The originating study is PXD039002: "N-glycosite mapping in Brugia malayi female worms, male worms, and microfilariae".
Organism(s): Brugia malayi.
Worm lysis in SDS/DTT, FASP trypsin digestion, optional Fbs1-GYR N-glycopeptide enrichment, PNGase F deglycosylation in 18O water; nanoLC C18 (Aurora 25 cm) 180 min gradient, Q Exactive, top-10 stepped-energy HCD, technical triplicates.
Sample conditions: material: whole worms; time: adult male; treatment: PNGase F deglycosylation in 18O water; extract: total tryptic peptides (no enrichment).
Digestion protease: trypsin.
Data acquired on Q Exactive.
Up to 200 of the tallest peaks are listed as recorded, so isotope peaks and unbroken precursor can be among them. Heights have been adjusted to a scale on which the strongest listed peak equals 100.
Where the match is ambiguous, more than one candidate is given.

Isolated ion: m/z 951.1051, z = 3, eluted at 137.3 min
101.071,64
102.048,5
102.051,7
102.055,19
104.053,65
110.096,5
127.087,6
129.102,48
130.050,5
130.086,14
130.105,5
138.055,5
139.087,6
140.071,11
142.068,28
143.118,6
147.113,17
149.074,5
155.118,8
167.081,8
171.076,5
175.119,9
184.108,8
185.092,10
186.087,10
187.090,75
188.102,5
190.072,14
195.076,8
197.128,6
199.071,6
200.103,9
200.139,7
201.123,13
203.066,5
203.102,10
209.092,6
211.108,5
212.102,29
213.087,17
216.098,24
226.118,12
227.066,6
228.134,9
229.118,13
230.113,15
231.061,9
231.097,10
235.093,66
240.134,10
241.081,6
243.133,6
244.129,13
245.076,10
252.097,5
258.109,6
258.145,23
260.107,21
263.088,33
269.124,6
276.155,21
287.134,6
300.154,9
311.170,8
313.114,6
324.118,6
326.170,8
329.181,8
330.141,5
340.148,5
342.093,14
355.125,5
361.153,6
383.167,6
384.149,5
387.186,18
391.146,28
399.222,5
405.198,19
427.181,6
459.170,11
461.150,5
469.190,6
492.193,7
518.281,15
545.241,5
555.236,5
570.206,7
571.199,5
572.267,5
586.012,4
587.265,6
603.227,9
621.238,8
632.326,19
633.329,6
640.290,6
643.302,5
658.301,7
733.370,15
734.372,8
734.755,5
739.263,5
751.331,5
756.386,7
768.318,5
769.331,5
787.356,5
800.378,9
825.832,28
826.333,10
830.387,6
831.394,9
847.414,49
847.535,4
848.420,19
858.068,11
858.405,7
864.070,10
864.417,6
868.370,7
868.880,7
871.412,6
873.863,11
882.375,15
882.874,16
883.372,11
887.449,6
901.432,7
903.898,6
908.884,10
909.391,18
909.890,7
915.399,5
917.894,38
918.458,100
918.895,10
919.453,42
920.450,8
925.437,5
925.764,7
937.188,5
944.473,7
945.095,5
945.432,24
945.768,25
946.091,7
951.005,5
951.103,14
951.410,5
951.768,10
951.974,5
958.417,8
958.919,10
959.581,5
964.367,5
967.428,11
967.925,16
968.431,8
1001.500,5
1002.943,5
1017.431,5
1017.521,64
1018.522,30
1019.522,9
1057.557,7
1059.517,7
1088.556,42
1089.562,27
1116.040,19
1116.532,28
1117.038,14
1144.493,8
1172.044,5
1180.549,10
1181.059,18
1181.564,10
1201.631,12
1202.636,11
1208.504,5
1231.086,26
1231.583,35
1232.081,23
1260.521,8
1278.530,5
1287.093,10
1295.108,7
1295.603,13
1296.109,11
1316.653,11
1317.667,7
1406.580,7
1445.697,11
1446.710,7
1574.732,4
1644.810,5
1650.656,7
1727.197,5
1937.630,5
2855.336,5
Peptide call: MMQTEN[+0.9840]DLDKAQEDLAVANTNLEEK 90%
PTMs: deamidation on N6
Chemical formula: C116H191N31O48S2
Bonds covered: 20 of 24
Neutral mass: 2850.293 Da
Peak labels: 101.071 is immonium Q, 102.055 is immonium E, 104.053 is immonium M, 129.102 is y1-H2O+, 130.086 is y1-NH3+, 130.105 is y1-H2O+ isotope, 147.113 is y1+, 186.087 is int(AN), 188.102 is int(NT-CO), 200.103 is int(AQ), 200.139 is int(KA), 201.123 is int(DL-CO), 203.066 is int(N[+0.9840]D-CO), 203.102 is y3++, 212.102 is int(QT-H2O), 213.087 is int(TE-H2O), 216.098 is int(NT), 228.134 is int(NL), 229.118 is int(DL), 230.113 is int(QT), 231.061 is int(N[+0.9840]D), 231.097 is int(TE), 235.093 is a2+, 243.133 is int(LE), 244.129 is int(DK), 245.076 is b2-H2O+, 258.109 is int(QE), 258.145 is y2-H2O+, 260.107 is int(MQ), 263.088 is b2+, 269.124 is int(ANT-H2O), 276.155 is y2+, 287.134 is int(ANT), 300.154 is int(DLA), 311.170 is int(TNL-H2O), 329.181 is int(TNL), 330.141 is int(NTN), 361.153 is int(MQT), 387.186 is y3-H2O+, 391.146 is b3+, 399.222 is int(DLAV), 405.198 is y3+, 459.170 is int(N[+0.9840]DLD), 461.150 is int(TEN[+0.9840]D), 492.193 is b4+, 518.281 is y4+, 603.227 is b5-H2O+, 621.238 is b5+, 632.326 is y5+, 633.329 is y5+ isotope, 733.370 is y6+, 734.372 is y6+ isotope, 768.318 is b13++, 825.832 is b14++, 826.333 is b14++ isotope, 830.387 is y7-NH3+, 847.414 is y7+, 848.420 is y7+ isotope, 873.863 is b15-NH3++, 882.375 is b15++, 882.874 is b15++ isotope, 883.372 is b15++ 2nd isotope, 901.432 is y8-NH3+, 908.884 is b16-H2O++, 909.391 is b16-H2O++ isotope, 909.890 is b16-H2O++ 2nd isotope, 917.894 is b16++, 918.458 is y8+, 944.473 is y17++, 945.095 is p-H2O+++, 945.432 is p-NH3+++, 945.768 is p-NH3+++ isotope, 951.103 is p+++, 958.417 is b17-H2O++, 958.919 is b17-NH3++, 964.367 is b8+, 967.428 is b17++, 967.925 is b17++ isotope, 968.431 is b17++ 2nd isotope, 1002.943 is b18++, 1017.521 is y9+, 1018.522 is y9+ isotope, 1019.522 is y9+ 2nd isotope, 1088.556 is y10+, 1089.562 is y10+ isotope, 1116.040 is y20++, 1116.532 is y20++ isotope, 1117.038 is y20++ 2nd isotope, 1172.044 is y21-NH3++, 1180.549 is y21++, 1181.059 is y21++ isotope, 1181.564 is y21++ 2nd isotope, 1201.631 is y11+, 1202.636 is y11+ isotope, 1231.086 is y22++, 1231.583 is y22++ isotope, 1232.081 is y22++ 2nd isotope, 1260.521 is b11-H2O+, 1278.530 is b11+, 1295.108 is y23++, 1295.603 is y23++ isotope, 1296.109 is y23++ 2nd isotope, 1406.580 is b12+, 1445.697 is y13+, 1446.710 is y13+ isotope, 1644.810 is y15+, 1650.656 is b14+